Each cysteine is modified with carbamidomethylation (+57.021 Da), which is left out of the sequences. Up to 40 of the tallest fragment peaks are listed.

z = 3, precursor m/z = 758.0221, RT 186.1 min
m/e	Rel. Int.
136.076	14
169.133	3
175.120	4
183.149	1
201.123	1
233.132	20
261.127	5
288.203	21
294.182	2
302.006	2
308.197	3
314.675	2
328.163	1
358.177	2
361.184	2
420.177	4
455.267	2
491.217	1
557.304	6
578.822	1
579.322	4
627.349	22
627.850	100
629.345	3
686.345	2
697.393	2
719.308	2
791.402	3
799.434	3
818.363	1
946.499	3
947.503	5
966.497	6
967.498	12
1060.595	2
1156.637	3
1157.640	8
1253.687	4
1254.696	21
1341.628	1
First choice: [+27.9949]-DLYANNVLSGGTTM[+15.9949]YPGIADR (low)
Precursor neutral mass: 2271.044 Da
Interpreted peaks:
- imm. Y, 136.076
- b3, 420.177
- y1, 175.120
- y7, 791.402
- y3, 361.184
- y6^2, 314.675
- b6, 719.308
- b4, 491.217
- b7, 818.363
- y13, 1341.628

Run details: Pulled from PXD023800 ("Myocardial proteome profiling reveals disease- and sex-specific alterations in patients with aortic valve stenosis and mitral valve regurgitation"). Sample organism: Homo sapiens. Conditions of this sample: run type: pooled QC; method: Q Exactive HF-X, label-free data-dependent acquisition, unfractionated. Proteins were digested with trypsin. The technique used to fragment the peptides was HCD.